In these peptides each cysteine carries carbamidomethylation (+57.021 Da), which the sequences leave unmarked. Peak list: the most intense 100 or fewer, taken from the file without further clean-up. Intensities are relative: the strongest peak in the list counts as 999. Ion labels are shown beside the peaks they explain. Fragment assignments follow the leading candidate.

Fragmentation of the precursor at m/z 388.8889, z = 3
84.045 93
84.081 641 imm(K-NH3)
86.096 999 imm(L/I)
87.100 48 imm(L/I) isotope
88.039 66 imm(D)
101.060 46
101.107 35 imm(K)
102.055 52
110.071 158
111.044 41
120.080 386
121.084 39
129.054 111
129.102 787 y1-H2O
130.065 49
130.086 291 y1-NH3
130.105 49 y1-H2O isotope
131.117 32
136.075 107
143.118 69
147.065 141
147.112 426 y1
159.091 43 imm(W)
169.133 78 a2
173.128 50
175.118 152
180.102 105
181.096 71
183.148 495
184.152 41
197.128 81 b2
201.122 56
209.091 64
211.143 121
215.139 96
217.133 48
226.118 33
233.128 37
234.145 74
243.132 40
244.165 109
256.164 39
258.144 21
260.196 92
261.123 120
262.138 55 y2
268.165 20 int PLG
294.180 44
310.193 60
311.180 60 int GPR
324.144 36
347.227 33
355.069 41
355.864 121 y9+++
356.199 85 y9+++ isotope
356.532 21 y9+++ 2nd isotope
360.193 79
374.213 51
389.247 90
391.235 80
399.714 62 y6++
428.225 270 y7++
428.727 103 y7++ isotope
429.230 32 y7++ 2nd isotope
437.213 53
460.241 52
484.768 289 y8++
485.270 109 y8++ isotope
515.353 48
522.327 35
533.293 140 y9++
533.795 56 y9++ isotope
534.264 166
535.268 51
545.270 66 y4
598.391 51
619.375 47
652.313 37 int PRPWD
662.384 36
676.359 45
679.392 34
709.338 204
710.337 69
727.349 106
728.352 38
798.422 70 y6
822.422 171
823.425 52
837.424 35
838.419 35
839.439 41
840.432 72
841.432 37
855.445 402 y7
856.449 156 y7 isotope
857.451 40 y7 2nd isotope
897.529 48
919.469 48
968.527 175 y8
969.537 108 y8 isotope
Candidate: VPLGPRPWDK [0.99]
PTMs: none
Calculated mass: 1163.6451 Da
Precursor mass error: -0.2 ppm
Bonds covered: 7 of 9
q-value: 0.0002
Taxon: Mytilus edulis
Observed mass: 1163.645 Da

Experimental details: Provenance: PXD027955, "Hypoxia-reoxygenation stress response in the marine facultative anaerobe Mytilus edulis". Sample: Mytilus edulis. Conditions of this sample: material: digestive gland mitochondria; extract: phosphoprotein enrichment; treatment: hypoxia-reoxygenation (10 min anoxia, 15 min reoxygenation). Digested with trypsin. Instrument of acquisition: Q Exactive.